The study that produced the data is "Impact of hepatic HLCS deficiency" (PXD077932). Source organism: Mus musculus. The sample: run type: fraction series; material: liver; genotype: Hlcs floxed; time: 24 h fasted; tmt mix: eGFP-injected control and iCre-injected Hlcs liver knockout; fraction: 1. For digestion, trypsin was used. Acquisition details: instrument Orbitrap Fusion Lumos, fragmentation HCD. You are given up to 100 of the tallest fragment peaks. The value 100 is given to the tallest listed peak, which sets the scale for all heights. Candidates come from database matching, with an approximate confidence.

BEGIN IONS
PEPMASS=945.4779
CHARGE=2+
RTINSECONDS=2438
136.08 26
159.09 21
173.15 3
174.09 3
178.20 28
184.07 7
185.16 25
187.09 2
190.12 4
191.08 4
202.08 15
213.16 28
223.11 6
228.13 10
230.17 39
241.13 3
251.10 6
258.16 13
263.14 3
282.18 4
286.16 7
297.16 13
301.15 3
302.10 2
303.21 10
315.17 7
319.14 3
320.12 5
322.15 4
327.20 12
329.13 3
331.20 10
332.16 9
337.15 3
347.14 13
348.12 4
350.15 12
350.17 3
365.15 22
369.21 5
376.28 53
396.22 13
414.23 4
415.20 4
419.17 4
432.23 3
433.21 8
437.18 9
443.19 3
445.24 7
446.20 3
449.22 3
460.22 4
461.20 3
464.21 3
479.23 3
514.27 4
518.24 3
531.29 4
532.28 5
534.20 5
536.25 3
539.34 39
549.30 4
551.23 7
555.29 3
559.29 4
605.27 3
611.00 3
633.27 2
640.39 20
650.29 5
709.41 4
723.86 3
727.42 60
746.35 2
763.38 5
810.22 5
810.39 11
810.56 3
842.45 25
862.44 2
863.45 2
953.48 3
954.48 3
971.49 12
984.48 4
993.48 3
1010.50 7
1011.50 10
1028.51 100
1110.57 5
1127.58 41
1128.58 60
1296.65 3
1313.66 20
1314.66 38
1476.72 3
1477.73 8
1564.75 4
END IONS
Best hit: VLNSYWVGEDSTYK[+229.1629]
Confidence: high
Formula: C84[13C]4H129N18[15N]O27; Calculated monoisotopic mass: 1888.9410 Da; Share of listed intensity explained: 68%; Bond coverage: 12 of 13; Source protein: Large ribosomal subunit protein eL15 (Rpl15, Q9CZM2); Residues the ladder does not order: V1-L2
Fragment annotation: y7 at 1028.51; y4 at 727.42; y1 at 376.28; y8 at 1127.58; intact tag at 230.17; y2 at 539.34; b2 at 213.16; imm(Y) at 136.08; y5 at 842.45; a2 at 185.16; int. NSY at 365.15; imm(W) at 159.09; y9 at 1313.66; y3 at 640.39; int. NS at 202.08; int. WV-28 at 258.16; int. LNS-18 at 297.16; b4-18 at 396.22; int. NSY-18 at 347.14; int. YW at 350.15; y6 at 971.49; b3 at 327.20; int. LN at 228.13; int. SYW at 437.18; int. LNS at 315.17; y7-18 at 1010.50; int. WV at 286.16; int. NS-18 at 184.07; int. NSYW at 551.23; int. SY-28 at 223.11; int. SY at 251.10; b6 at 763.38; int. SYW-18 at 419.17; y4-18 at 709.41; b4 at 414.23; b5-18 at 559.29; int. YW-28 at 322.15; y8-18(2+) at 555.29; int. YWV at 449.22; y6-18 at 953.48; int. NS-28 at 174.09; int. SYWV at 536.25; y10 at 1476.72; b6-17 at 746.35; int. GED at 302.10; b7 13C at 863.45; b7 at 862.44